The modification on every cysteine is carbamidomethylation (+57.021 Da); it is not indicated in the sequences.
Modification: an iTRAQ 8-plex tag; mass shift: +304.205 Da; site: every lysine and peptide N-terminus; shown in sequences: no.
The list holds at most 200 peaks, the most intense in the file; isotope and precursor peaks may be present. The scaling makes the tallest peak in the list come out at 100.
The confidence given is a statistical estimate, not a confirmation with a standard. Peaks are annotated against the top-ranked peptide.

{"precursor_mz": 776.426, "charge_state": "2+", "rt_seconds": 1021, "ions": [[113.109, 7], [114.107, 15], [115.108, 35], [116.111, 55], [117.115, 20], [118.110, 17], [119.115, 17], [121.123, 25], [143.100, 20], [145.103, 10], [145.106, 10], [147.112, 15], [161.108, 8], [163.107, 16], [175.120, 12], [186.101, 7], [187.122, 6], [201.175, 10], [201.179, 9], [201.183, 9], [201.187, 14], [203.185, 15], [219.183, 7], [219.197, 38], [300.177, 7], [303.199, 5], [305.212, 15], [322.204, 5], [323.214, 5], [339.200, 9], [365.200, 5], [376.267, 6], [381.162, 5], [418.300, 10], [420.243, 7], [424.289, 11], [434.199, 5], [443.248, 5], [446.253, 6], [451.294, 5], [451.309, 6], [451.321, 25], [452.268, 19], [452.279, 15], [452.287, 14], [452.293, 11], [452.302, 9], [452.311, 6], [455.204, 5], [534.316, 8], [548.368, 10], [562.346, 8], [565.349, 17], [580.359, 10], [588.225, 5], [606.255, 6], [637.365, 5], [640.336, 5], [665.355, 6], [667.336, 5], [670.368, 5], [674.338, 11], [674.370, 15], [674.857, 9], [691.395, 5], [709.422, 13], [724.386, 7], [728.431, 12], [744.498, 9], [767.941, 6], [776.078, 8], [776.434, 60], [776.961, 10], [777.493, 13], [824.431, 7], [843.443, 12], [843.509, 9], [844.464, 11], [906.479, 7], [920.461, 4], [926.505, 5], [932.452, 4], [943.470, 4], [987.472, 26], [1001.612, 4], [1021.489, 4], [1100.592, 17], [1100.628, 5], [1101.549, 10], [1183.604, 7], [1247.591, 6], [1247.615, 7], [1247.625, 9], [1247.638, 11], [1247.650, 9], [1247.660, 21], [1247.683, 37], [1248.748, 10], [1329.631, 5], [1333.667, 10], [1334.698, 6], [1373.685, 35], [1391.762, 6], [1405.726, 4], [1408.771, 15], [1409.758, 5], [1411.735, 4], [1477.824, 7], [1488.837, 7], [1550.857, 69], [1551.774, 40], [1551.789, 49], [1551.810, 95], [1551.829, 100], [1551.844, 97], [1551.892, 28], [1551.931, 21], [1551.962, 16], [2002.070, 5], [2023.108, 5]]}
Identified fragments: 776.434 (parent 2+), 116.111 (tag reporter), 115.108 (tag reporter), 121.123 (tag reporter), 451.321 (y1), 117.115 (tag reporter), 118.110 (tag reporter), 119.115 (tag reporter), 1100.592 (y6), 305.212 (cleaved tag), 452.279 (b1), 114.107 (tag reporter), 843.443 (b4), 728.431 (b3), 424.289 (a1), 1101.549 (b6), 580.359 (y2), 562.346 (y2-H2O), 113.109 (tag reporter), 824.431 (y4), 691.395 (y3-H2O)
Putative IDs:
1) FIYDEEK (90%)
Molecular formula: C58[13C]14H110N14[15N]2O21 | Theoretical neutral mass: 1550.8442 Da | Explained intensity: 23% | Backbone bonds with an ion: 5 of 6 | Source protein: Localized to the inner membrane of the chloroplast (Ahy_A07g034901, A0A445CD23) | Position in protein: 110-116 | Observed mass: 1550.837 Da | Residues whose order the peaks leave open: I2-Y3

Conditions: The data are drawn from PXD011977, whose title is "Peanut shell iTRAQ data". The biological material was derived from Arachis hypogaea. The sample: run type: fraction series; material: shell; extract: high-pH reversed-phase peptide fraction; itraq channels: mixed treatment conditions. Digestion enzyme: trypsin. The spectra were recorded on TripleTOF 5600.